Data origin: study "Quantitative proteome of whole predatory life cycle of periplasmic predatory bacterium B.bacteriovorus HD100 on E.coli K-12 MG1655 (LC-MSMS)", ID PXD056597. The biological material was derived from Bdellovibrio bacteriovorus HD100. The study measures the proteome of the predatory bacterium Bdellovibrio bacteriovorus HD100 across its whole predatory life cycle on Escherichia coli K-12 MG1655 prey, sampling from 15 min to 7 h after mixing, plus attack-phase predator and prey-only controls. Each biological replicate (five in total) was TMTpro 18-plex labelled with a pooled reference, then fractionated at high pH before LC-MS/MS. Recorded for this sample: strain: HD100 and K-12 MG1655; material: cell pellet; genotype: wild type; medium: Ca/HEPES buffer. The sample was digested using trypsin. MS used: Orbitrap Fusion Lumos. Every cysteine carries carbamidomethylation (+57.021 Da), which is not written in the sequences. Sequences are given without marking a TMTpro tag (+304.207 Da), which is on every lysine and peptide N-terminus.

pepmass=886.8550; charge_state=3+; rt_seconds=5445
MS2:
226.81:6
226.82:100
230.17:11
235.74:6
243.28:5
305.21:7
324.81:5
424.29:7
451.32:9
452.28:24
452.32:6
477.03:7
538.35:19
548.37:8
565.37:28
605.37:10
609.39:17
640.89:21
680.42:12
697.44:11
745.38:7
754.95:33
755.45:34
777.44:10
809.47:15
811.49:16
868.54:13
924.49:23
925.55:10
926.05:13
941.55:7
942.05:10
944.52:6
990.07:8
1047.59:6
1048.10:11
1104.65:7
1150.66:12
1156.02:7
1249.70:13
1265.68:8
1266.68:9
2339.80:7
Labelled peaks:
ion	m/z
whole tag	305.21
a1	424.29
y1	451.32
b1	452.28
y2	538.35
b2	565.37
b5 2+	605.37
y3	609.39
b6 2+	640.89
y4	680.42
b7 2+	697.44
b8 2+	754.95
b8 2+ M+1	755.45
b4	777.44
y5	809.47
b9 2+	811.49
y6	924.49
b11 2+	925.55
b11 2+ M+1	926.05
y12 2+	941.55
y12 2+ M+1	942.05
b12 2+	990.07
y14 2+	1047.59
y14 2+ M+1	1048.10
y8	1150.66
y9	1265.68
y9 M+1	1266.68
Interpretation: FLPDKAIDLIDEAASK (very high, 99%)
Species: Bdellovibrio bacteriovorus
Neutral mass: 2657.543 Da
Residues whose order the peaks leave open: P3-D4